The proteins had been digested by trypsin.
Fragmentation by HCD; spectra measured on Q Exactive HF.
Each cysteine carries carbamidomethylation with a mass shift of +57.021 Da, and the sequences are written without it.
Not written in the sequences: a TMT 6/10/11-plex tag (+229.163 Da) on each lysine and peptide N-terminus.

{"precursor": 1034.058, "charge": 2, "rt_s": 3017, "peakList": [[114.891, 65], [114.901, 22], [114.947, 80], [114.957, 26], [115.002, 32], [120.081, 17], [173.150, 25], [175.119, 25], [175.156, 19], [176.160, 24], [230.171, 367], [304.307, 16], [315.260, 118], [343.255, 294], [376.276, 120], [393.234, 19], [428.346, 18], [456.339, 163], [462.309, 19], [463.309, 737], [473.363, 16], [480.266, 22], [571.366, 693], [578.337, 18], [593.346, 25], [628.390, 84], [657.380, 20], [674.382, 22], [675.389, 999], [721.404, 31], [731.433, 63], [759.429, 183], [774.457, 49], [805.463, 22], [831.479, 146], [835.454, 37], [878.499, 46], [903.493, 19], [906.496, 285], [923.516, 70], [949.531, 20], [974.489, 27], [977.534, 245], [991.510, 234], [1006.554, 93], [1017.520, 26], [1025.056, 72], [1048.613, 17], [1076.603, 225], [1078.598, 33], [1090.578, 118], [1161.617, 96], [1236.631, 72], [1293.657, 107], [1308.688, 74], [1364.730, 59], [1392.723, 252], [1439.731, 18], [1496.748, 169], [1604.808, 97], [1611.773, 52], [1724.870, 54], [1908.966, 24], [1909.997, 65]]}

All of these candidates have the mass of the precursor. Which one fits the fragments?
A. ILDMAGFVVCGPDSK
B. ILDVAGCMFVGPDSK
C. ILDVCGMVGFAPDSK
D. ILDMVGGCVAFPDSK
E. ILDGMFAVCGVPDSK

It's E: ILDGMFAVCGVPDSK. b and y ions matched to peaks: 16 for A, 14 for B, 12 for C, 12 for D and 26 for E.

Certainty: firm, 99%
Peaks accounted for: 120.081 -> immonium F | 230.171 -> cleaved tag | 315.260 -> a1 | 343.255 -> b1 | 376.276 -> y1 | 428.346 -> a2 | 456.339 -> b2 | 463.309 -> y2 | 571.366 -> b3 | 578.337 -> y3 | 628.390 -> b4 | 657.380 -> y4-H2O | 675.389 -> y4 | 731.433 -> a5 | 759.429 -> b5 | 774.457 -> y5 | 831.479 -> y6 | 878.499 -> a6 | 906.496 -> b6 | 974.489 -> y7-NH3 | 977.534 -> b7 | 991.510 -> y7 | 1025.056 -> precursor-H2O^2 | 1048.613 -> a8 | 1076.603 -> b8 | 1090.578 -> y8 | 1161.617 -> y9 | 1236.631 -> b9 | 1293.657 -> b10 | 1308.688 -> y10 | 1364.730 -> a11 | 1392.723 -> b11 | 1439.731 -> y11 | 1496.748 -> y12 | 1604.808 -> b13 | 1611.773 -> y13 | 1724.870 -> y14